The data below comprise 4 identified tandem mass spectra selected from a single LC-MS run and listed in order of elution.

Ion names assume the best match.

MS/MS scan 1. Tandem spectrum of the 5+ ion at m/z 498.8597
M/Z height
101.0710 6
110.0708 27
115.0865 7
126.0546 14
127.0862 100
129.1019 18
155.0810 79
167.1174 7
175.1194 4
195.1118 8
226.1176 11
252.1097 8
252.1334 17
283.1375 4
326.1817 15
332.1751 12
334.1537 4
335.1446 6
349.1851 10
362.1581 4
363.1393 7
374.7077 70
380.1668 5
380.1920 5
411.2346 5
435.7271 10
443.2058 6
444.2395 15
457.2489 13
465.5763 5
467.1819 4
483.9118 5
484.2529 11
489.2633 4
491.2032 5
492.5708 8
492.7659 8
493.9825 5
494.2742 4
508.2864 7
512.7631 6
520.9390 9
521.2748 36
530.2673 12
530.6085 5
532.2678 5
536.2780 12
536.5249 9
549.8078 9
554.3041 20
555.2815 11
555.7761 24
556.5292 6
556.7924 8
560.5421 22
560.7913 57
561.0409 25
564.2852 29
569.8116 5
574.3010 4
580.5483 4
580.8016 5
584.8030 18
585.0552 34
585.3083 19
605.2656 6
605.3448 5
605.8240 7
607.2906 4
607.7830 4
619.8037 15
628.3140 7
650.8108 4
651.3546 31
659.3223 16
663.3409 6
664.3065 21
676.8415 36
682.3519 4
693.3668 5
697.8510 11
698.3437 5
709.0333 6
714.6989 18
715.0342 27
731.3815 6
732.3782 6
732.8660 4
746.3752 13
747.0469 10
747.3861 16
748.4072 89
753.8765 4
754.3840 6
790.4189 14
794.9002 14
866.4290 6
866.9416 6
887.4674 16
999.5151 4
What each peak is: 175.1194 y1 +R; 457.2489 y4 +PQG; 554.3041 y5 +P; 651.3546 y6 +P; 326.1817 y6++; 748.4072 y7 +P; 374.7077 y7++; 999.5151 y10 +GGH; 564.2852 y11++ +Q; 628.3140 y12++ +Q; 676.8415 y13++ +P; 483.9118 y14+++ +P; 753.8765 y15++ +G; 866.4290 y17++ +PQ; 714.6989 y21+++; 747.0469 y22+++ +P; 155.0810 b2 +GP; 252.1334 b3 +P; 349.1851 b4 +P; 574.3010 b6 +PQ; 492.7659 b10++; 521.2748 b11++ +G; 682.3519 b14++ +PPQ; 746.3752 b15++ +Q; 731.3815 y7-NH3; 555.7761 y11-NH3++; 619.8037 y12-NH3++; 484.2529 b10-NH3++; 512.7631 b11-NH3++; 560.7913 b12-H2O++; 794.9002 b17-NH3++; 127.0862 a2; 167.1174 int. PP-CO; 195.1118 int. PP; 226.1176 int. PQ; 252.1097 int. GGH; 283.1375 int. PQG; 380.1668 int. QGGH; 380.1920 int. PPQG; 411.2346 int. PQGK; 508.2864 int. PPQGK; 101.0710 imm. Q; 110.0708 imm. H; 715.0342 y21+++ M+1; 747.3861 y22+++ M+1; 754.3840 y15++ M+1
Likeliest peptide: GPPPPQGKPQGPPQQGGHPPPPQGR
Assignment confidence: very high
Explained intensity: 64%; Cleavages seen: 16 of 24; Species: Homo sapiens

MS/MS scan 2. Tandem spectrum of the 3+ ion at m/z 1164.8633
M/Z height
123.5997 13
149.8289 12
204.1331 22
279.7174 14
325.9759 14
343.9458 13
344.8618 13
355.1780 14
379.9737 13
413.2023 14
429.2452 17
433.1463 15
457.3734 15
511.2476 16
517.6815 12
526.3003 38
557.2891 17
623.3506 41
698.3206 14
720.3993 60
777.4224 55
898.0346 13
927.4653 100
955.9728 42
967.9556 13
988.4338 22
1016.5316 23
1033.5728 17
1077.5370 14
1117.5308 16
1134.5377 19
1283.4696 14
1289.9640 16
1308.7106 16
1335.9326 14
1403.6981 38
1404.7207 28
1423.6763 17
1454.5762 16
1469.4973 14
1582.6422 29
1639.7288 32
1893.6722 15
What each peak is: 204.1331 y2 +GK; 429.2452 y4 +PQ; 526.3003 y5 +P; 623.3506 y6 +P; 720.3993 y7 +P; 777.4224 y8 +G; 1403.6981 y14; 927.4653 y18++; 955.9728 y19++ +G; 1454.5762 b15; 1582.6422 b16 +Q; 1016.5316 y10-NH3
Likeliest peptide: SQPSAGDGNQDDGPQQGPPQQGGQQQQGPPPPQGK
Assignment confidence: high
Explained intensity: 50%; Cleavages seen: 10 of 34

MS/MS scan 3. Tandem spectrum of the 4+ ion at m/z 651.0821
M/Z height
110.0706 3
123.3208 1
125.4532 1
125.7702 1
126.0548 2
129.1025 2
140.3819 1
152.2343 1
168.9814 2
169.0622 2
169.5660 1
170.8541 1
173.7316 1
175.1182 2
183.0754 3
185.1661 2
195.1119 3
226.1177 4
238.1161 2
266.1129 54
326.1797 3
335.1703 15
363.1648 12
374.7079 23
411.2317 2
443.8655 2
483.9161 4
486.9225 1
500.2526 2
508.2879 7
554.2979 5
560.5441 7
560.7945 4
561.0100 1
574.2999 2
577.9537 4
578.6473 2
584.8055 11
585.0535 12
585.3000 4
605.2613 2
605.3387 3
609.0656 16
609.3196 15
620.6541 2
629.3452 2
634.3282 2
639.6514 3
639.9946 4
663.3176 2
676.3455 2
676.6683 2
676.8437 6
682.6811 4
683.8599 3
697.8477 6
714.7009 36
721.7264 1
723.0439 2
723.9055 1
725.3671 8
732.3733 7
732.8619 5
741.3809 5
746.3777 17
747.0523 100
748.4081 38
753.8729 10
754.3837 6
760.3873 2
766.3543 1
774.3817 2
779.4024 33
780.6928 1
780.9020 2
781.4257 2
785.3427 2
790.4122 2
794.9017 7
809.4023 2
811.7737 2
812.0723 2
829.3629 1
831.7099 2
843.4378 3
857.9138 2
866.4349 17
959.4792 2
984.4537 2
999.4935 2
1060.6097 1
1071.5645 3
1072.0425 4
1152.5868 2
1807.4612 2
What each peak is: 175.1182 y1 +R; 554.2979 y5; 326.1797 y6++ +P; 748.4081 y7 +P; 374.7079 y7++; 999.4935 y10 +GGH; 500.2526 y10++; 676.8437 y13++ +PQQ; 725.3671 y14++ +P; 483.9161 y14+++; 753.8729 y15++ +G; 866.4349 y17++ +PQ; 577.9537 y17+++; 620.6541 y18+++ +K; 1071.5645 y21++ +PQG; 714.7009 y21+++; 747.0523 y22+++ +P; 779.4024 y23+++ +P; 584.8055 y23++++; 609.0656 y24++++ +P; 169.0622 b2 +(-17.03)-QG; 266.1129 b3 +P; 363.1648 b4 +P; 1152.5868 b12; 634.3282 y6-NH3; 809.4023 y16-NH3++; 857.9138 y17-NH3++; 238.1161 a3; 335.1703 a4; 195.1119 int. PP; 226.1177 int. PQ; 411.2317 int. PQGK; 508.2879 int. PPQGK; 574.2999 int. PPPPQG; 605.3387 int. PPPQGK; 110.0706 imm. H; 585.0535 y23++++ M+1; 585.3000 y23++++ M+2; 609.3196 y24++++ M+1
Likeliest peptide: (-17.03)-QGPPPPQGKPQGPPQQGGHPPPPQGR
Assignment confidence: very high
Explained intensity: 76%; Cleavages seen: 14 of 25; Species: Homo sapiens

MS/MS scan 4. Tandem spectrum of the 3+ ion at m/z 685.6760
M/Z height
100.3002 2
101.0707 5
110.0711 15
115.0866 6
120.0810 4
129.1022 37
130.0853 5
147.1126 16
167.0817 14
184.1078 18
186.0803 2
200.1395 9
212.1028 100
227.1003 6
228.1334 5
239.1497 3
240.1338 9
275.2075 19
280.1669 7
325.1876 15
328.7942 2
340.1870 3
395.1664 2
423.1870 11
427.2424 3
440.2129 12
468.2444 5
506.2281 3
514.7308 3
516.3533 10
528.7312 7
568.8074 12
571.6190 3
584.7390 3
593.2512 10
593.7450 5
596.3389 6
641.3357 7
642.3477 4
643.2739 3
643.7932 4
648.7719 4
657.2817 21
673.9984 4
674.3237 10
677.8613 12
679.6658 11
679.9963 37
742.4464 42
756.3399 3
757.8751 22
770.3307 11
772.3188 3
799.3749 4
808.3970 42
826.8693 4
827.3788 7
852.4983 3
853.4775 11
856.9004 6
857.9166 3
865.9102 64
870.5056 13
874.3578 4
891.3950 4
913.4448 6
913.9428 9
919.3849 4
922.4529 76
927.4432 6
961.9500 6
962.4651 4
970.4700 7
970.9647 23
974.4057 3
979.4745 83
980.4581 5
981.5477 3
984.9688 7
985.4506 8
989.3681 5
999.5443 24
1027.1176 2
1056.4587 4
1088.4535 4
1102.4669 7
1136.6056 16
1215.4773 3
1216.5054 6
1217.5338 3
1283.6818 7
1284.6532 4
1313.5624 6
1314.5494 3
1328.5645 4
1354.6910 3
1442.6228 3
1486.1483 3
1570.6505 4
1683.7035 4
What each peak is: 147.1126 y1 +K; 275.2075 y2 +K; 516.3533 y4 +LQ; 742.4464 y6 +PE; 870.5056 y7 +Q; 999.5443 y8 +E; 1136.6056 y9 +H; 568.8074 y9++; 1283.6818 y10 +F; 642.3477 y10++; 677.8613 y11++ +A; 757.8751 y12++ +C(+57.02); 808.3970 y13++ +T; 865.9102 y14++ +D; 922.4529 y15++ +L; 979.4745 y16++ +N; 212.1028 b2 +PN; 325.1876 b3 +L; 440.2129 b4 +D; 1056.4587 b9; 528.7312 b9++; 593.2512 b10++ +E; 1313.5624 b11 +Q; 657.2817 b11++; 770.3307 b13++ +PE; 826.8693 b14++ +L; 129.1022 y1-H2O; 130.0853 y1-NH3; 852.4983 y7-H2O; 853.4775 y7-NH3; 427.2424 y7-NH3++; 856.9004 y14-H2O++; 913.4448 y15-H2O++; 913.9428 y15-NH3++; 970.4700 y16-H2O++; 970.9647 y16-NH3++; 423.1870 b4-NH3; 584.7390 b10-NH3++; 648.7719 b11-NH3++; 184.1078 a2; 679.6658 precursor-H2O+++; 679.9963 precursor-NH3+++; 200.1395 int. NL-CO; 227.1003 int. PE; 228.1334 int. NL; 340.1870 int. PEL; 395.1664 int. HEQ; 468.2444 int. QPEL; 596.3389 int. PELQK; 101.0707 imm. Q; 110.0711 imm. H; 120.0810 imm. F
Likeliest peptide: PNLDTC(+57.02)AFHEQPELQKK
Assignment confidence: high
Explained intensity: 81%; Cleavages seen: 15 of 16

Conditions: The sample originates from Homo sapiens. The fragments were produced by HCD.